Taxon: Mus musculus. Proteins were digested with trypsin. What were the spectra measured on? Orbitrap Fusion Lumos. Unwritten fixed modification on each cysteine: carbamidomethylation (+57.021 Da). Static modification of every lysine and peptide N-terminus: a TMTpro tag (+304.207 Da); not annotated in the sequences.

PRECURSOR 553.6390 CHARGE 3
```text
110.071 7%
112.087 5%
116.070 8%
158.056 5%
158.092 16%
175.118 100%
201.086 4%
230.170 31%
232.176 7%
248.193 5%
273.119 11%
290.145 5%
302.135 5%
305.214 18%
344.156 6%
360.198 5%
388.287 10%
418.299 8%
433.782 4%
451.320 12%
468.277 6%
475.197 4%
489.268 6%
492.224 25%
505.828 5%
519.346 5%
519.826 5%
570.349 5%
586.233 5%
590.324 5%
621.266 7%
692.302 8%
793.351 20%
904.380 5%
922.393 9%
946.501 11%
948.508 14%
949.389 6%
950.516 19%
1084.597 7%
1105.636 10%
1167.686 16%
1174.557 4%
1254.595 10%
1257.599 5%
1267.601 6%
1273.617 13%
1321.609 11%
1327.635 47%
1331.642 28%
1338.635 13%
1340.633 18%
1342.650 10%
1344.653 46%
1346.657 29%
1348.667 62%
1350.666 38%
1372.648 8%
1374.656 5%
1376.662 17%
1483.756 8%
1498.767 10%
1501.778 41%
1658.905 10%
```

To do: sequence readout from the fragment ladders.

The neutral mass calculated from the precursor m/z 553.6390 and charge 3+ is 1657.895 Da.

The y series is read from the C-terminus and starts from water plus a proton (19.018):
y1 175.118: +156.100 = R
y2 290.145: +115.027 = D
y4 492.224: +202.079 = possibly A + M, or T + T
y5 621.266: +129.042 = E
y6 692.302: +71.036 = A
y7 793.351: +101.049 = T
y8 922.393: +129.042 = E
What remains between the final y ion and the whole peptide (MH+)? 736.51 = K(+304.21) with the terminal +304.21

From these steps alone: KETAE[202.079 Da]DR.

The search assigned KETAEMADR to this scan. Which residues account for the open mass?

Gap 202.079 -> MA (202.078)
The peptide's calculated mass is 1657.895 Da.

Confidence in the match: secure
Explained peaks: 112.087 -> immonium R-NH3, 158.092 -> y1-NH3, 175.118 -> y1, 273.119 -> y2-NH3, 290.145 -> y2, 302.135 -> y5-H2O++, 305.214 -> tag ion, 344.156 -> y3-NH3, 433.782 -> b2++, 475.197 -> y4-NH3, 492.224 -> y4, 519.826 -> b4++, 621.266 -> y5, 692.302 -> y6, 793.351 -> y7, 904.380 -> y8-H2O, 922.393 -> y8, 1167.686 -> b5, 1658.905 -> precursor